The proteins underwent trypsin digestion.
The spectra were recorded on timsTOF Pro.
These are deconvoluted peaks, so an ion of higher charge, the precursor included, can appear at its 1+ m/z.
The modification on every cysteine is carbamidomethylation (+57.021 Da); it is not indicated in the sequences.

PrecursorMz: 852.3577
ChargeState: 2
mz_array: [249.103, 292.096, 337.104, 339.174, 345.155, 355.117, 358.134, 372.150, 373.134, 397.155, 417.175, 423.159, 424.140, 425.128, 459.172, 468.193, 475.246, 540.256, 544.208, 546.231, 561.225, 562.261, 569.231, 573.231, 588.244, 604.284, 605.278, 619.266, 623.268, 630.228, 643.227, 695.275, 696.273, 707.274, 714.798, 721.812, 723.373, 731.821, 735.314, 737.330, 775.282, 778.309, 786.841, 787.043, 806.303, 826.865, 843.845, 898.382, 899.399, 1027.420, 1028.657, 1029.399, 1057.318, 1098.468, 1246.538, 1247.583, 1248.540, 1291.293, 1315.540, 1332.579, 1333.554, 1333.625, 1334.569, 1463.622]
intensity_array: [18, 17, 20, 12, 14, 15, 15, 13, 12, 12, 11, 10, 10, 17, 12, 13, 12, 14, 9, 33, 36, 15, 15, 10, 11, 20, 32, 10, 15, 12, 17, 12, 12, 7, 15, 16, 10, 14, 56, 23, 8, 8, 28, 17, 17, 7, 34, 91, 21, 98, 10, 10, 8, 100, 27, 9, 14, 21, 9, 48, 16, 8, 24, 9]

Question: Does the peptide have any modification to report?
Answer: No, there is none to report.

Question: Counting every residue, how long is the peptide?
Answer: 13 residues long.

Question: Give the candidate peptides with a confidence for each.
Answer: NEQSFAEYMEHYR, probability 0.99

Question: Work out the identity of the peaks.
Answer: y_3+ 475.246, y_4+ 604.284, y_5+ 735.314, y_6+ 898.382, y_7+ 1027.420, y_8+ 1098.468, y_9++ 623.268, y_10+ 1332.579, b_3+ 372.150, y_10-NH3+ 1315.540, y_11-H2O++ 721.812, b_5-H2O+ 588.244, p-NH3++ 843.845